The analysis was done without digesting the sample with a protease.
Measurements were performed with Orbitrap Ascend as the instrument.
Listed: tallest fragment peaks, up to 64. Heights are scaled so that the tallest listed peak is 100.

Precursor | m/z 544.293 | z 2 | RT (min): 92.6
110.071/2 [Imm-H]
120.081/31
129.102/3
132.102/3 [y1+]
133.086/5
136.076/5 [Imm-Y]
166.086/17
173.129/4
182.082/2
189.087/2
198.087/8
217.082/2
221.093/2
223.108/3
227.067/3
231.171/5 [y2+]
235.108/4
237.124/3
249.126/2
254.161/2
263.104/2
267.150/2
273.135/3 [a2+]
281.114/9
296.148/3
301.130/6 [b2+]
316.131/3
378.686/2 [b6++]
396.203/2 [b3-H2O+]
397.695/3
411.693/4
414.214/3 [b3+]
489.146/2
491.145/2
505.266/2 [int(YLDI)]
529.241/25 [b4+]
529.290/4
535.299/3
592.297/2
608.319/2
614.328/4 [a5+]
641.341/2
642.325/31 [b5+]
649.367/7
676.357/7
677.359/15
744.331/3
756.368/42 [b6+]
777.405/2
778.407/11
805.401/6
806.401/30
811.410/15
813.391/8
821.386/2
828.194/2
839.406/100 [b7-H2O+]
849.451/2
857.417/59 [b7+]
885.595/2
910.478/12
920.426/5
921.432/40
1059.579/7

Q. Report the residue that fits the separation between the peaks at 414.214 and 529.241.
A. The residue mass of aspartate (D) is 115.027, which matches the gap of 115.027.

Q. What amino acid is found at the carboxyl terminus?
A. Leucine or isoleucine, symbol L/I.

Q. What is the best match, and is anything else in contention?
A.
1. HYLDINTVL [99%]
Probable co-eluting peptide: RPFAGFEDF (2+, m/z 543.26): y1+ 166.086, b2+ 254.161, y2+ 281.114, b5+ 529.290, b6+ 676.357, b7+ 805.401, b8+ 920.426